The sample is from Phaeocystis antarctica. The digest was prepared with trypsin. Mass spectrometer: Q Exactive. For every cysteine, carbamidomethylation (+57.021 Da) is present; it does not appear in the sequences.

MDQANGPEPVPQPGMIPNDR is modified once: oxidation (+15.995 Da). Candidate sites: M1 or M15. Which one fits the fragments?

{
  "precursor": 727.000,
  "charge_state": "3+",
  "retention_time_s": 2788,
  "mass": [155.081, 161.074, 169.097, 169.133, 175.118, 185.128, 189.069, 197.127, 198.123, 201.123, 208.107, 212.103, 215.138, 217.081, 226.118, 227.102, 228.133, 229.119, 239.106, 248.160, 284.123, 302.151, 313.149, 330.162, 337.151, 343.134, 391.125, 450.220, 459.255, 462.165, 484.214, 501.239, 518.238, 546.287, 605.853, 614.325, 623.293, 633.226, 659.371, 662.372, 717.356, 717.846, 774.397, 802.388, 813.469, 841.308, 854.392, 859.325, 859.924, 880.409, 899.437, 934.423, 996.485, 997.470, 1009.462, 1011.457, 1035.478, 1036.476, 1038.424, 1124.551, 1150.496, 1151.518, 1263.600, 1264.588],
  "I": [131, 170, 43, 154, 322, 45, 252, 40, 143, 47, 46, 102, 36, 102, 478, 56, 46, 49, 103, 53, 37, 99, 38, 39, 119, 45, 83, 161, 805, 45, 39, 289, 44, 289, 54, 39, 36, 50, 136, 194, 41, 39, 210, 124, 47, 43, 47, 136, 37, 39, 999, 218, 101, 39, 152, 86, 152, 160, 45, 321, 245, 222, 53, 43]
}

A modification at M1 accounts for y_8²⁺ at 450.220, y_8 at 899.437 and y_10 at 1124.551, whereas one at M15 does not. M1 is the site: M[+15.9949]DQANGPEPVPQPGMIPNDR.

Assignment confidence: 0.99
Annotation: 175.118 y_1, 284.123 int. GPE, 302.151 int. GMI, 391.125 b_3, 450.220 y_8²⁺, 462.165 b_4, 484.214 y_4-NH3, 501.239 y_4, 614.325 y_5, 633.226 b_6, 802.388 y_7, 841.308 b_8-H2O, 859.325 b_8, 899.437 y_8, 1038.424 b_10-NH3, 1124.551 y_10